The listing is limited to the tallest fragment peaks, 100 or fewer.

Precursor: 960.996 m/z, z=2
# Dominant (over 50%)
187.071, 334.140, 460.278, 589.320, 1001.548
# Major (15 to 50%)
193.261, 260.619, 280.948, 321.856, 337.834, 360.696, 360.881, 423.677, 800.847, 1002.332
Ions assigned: 187.07 b2+, 334.14 b3+, 460.28 y4+, 589.32 y5+, 1001.55 y9+
Ranked matches: {"GEFLTASDVGELLEIAEK": "90%"}
PTMs: none
Theoretical neutral mass: 1919.9728 Da
Explained intensity: 50%
Backbone bonds with an ion: 5 of 17
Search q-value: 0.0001
Species: Chlorobaculum tepidum
Neutral mass: 1919.977 Da

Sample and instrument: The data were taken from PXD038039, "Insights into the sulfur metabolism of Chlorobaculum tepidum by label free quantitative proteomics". Biological source: Chlorobaculum tepidum TLS. Sample conditions: material: whole cell lysate; time: 40 hours post incubation. Digestion was done with trypsin. Frag. method: HCD.